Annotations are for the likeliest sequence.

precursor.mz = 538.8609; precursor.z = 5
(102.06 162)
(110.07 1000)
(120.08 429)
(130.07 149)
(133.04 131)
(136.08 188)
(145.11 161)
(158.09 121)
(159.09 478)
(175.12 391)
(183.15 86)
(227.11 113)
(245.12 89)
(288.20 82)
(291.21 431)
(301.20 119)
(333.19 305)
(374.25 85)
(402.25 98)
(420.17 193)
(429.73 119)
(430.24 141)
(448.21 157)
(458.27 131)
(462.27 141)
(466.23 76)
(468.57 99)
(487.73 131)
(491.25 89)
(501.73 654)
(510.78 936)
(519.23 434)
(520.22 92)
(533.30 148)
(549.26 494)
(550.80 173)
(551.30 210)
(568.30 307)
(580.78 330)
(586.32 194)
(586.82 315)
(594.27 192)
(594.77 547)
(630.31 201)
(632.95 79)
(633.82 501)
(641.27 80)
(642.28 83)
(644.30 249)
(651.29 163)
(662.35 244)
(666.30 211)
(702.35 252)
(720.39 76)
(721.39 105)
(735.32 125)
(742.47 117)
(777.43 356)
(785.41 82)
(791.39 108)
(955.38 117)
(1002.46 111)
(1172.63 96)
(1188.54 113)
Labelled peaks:
175.12	y1
462.27	y4
533.30	y5
777.43	y7
510.78	y9^2
568.30	y10^2
633.82	y11^2
702.35	y12^2
468.57	y12^3
1002.46	b6
501.73	b6^2
1188.54	b7
594.77	b7^2
644.30	b8^2
519.23	b10^3
158.09	y1-17
245.12	y2-17
102.06	immonium E
110.07	immonium H
120.08	immonium F
133.04	immonium C(cam)
159.09	immonium W
145.11	tag ion
Peptide call: [iTRAQ4plex]-WC[Carbamidomethyl]ERPEWVHMDSRPFASLSR
Reliability: 99%
Next best: nothing close
Share of listed intensity explained: 54%
Species: Mus musculus
Precursor neutral mass: 2689.268 Da
Order taken from the database: W1-E6, S12-R13, P14-F15, S17-S19

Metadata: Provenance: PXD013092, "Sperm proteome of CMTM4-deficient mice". Biological source: Mus musculus. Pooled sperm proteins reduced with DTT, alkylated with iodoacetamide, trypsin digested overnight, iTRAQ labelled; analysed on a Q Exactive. Peptides were produced with trypsin as the protease. Measured on Q Exactive.